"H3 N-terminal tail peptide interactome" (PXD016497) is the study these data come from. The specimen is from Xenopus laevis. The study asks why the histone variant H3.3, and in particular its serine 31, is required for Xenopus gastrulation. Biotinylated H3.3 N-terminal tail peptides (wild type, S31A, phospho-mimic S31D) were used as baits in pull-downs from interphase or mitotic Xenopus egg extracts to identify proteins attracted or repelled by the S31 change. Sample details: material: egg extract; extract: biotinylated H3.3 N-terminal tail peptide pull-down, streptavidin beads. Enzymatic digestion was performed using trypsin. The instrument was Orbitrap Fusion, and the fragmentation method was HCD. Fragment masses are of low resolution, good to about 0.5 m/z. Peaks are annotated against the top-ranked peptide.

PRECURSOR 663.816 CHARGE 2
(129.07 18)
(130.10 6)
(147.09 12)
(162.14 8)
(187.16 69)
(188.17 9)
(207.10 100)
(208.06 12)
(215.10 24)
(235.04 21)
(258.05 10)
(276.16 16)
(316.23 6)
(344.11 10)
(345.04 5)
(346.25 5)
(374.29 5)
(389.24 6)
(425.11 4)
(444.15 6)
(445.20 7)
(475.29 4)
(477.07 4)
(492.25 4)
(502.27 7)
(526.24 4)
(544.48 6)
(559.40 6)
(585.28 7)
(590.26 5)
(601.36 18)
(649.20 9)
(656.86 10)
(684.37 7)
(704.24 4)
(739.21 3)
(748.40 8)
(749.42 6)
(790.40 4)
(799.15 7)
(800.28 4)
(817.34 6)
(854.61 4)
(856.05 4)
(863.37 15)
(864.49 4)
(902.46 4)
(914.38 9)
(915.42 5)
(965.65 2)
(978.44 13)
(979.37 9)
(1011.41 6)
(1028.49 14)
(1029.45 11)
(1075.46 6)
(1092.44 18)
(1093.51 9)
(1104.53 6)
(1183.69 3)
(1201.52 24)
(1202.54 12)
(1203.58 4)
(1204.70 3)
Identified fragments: {"129.07": "y1-H2O", "147.09": "y1", "207.10": "a2", "235.04": "b2", "258.05": "y2-H2O", "276.16": "y2", "389.24": "y3", "502.27": "y4", "649.20": "y5", "748.40": "y6", "863.37": "y7", "864.49": "y7+i", "978.44": "y8", "979.37": "y8+i", "1075.46": "y9-NH3", "1092.44": "y9", "1093.51": "y9+i"}
Likeliest peptide: SFNDDVM[Oxidation]LIEK, almost certain
Calculated monoisotopic mass: 1325.6173 Da | Matched intensity: 41% | Cleavages seen: 9 of 10 | Order not shown by the fragments: S1-F2